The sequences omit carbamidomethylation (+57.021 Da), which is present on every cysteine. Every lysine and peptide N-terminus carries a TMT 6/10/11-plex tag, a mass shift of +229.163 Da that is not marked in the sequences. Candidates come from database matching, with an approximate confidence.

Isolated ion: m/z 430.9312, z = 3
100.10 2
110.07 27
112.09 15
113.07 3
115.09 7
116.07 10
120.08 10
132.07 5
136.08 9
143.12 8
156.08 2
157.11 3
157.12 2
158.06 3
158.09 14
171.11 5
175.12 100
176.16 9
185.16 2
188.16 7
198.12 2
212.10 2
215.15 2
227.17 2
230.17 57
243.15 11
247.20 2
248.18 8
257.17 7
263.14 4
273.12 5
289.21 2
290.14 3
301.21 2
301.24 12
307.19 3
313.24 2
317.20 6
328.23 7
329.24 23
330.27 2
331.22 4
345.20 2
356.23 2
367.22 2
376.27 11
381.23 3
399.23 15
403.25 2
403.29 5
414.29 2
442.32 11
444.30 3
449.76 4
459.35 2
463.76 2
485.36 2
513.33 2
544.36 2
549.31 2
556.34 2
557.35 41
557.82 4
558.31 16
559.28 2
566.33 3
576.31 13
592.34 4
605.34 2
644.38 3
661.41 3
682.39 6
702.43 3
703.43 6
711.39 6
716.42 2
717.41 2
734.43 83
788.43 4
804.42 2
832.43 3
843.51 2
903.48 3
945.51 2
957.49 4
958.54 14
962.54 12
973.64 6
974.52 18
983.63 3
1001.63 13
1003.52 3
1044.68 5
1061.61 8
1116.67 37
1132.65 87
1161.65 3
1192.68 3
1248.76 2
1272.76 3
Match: VLDSKDR
Assignment confidence: almost certain, 99%
Competing matches: none close
PTMs: only the fixed ones
Error: +0.7 ppm
Source protein: UMOD/GP2/OIT3-like D8C domain-containing protein (NEMVEDRAFT_v1g242253, A7S1S9)
Protein's organism: Nematostella vectensis
Peak identities:
mz,ion
112.09,imm. R-NH3
157.11,y1-H2O
158.09,y1-NH3
175.12,y1
230.17,tag ion
273.12,y2-NH3
290.14,y2
301.24,a1
329.24,b1
442.32,b2
557.35,b3
644.38,b4
716.42,y4-H2O
717.41,y4-NH3
734.43,y4
832.43,y5-NH3
945.51,y6-NH3
962.54,y6
973.64,a5
983.63,b5-H2O
1001.63,b5
1116.67,b6

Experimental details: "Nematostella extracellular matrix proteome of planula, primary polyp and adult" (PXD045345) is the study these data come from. The sample derives from Nematostella vectensis. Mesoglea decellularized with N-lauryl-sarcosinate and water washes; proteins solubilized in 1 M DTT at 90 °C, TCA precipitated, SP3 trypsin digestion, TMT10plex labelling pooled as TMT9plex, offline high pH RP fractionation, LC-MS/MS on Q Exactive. Sample details: material: decellularized mesoglea (extracellular matrix). The protease here was trypsin. Instrument used: Q Exactive.